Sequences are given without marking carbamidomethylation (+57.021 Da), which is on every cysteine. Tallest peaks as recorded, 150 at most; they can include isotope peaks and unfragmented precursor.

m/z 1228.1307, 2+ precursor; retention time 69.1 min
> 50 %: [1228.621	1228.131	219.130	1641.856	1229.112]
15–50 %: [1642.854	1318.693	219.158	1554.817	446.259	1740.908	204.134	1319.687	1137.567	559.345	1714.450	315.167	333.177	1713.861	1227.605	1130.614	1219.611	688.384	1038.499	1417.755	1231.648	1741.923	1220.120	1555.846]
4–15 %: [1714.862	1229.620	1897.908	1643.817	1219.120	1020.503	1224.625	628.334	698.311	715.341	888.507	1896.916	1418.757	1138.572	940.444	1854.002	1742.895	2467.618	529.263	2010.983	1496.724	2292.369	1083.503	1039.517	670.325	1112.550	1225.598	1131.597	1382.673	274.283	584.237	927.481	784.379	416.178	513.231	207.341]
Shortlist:
#1 WNTEALVSHVSTGGGASLELLEGK, probability 0.99
Modified residues: none
Calculated mass: 2454.2391 Da
Taxon: Drosophila melanogaster
Measured neutral mass: 2454.247 Da
Fragment annotation: y2 (204.134) | y3-H2O (315.167) | y3 (333.177) | NTEA internal (416.178) | y4 (446.259) | y5 (559.345) | b5-H2O (584.237) | y6 (688.384) | b6-NH3 (698.311) | b6 (715.341) | b16^2 (784.379) | y8 (888.507) | b19-NH3^2 (940.444) | b9-H2O (1020.503) | b9 (1038.499) | y12 (1130.614) | b10 (1137.567) | b10 iso1 (1138.572) | parent-H2O^2 (1219.120) | parent-NH3^2 (1219.611) | parent-NH3^2 iso1 (1220.120) | parent^2 (1228.131) | y13 (1231.648) | y14 (1318.693) | y14 iso1 (1319.687) | b13 (1382.673) | y15 (1417.755) | y15 iso1 (1418.757) | b15 (1496.724) | y16 (1554.817) | y17 (1641.856) | y17 iso1 (1642.854) | y18 (1740.908) | y18 iso1 (1741.923) | y19 (1854.002) | b19 (1896.916) | b19 iso1 (1897.908)

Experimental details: Sample: Drosophila melanogaster. Recorded for this sample: material: flight muscle. Proteins were subjected to digestion with trypsin. Instrument and fragmentation method: Q Exactive HF, HCD.